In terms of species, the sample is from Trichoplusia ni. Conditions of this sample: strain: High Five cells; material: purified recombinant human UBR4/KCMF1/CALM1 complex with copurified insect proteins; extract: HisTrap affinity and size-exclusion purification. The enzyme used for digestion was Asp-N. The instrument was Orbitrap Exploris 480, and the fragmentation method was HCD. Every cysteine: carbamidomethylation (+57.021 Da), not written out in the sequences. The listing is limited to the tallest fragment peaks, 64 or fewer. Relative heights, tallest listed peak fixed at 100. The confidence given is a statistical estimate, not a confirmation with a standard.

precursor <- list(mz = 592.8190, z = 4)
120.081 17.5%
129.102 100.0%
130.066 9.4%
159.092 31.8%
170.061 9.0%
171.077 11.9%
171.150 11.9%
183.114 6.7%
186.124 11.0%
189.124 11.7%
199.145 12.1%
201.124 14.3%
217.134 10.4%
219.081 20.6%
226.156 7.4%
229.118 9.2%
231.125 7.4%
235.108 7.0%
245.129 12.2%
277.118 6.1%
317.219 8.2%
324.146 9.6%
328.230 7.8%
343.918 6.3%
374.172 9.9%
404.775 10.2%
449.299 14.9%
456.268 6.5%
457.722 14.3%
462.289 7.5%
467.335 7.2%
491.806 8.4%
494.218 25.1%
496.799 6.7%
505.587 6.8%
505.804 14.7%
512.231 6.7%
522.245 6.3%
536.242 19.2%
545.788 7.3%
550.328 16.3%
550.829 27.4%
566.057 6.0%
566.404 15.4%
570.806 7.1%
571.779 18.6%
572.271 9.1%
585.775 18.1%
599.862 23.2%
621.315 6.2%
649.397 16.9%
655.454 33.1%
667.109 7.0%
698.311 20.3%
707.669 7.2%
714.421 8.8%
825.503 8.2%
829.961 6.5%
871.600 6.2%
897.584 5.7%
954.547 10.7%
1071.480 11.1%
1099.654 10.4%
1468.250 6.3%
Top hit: DMKHWPFEVVSDGGKPKIKVA (90%)
PTMs: none
Chemical formula: C109H170N28O29S
Calculated mass: 2367.2409 Da
Precursor mass error: +2.5 ppm
Intensity explained: 42%
Bond coverage: 9 of 20
Measured neutral mass: 2367.247 Da
Termini: one end was not made by the enzyme
Residues the ladder does not order: D1-H4, P6-E8, S11-D12, G13-K15, P16-I18, V20-A21
Explained peaks: {"120.081": "immonium F", "159.092": "immonium W", "189.124": "y2", "219.081": "a2", "317.219": "y3", "328.230": "y6(2+)", "374.172": "internal PFE", "449.299": "y9(2+)", "467.335": "internal KPKI", "494.218": "b4-18", "512.231": "b4", "536.242": "b8(2+)", "550.328": "y11(2+)", "566.404": "internal PKIKV", "585.775": "b9(2+)", "599.862": "y12(2+)", "649.397": "y13(2+)", "655.454": "y6", "698.311": "b5", "897.584": "y9", "1071.480": "b8", "1099.654": "y11"}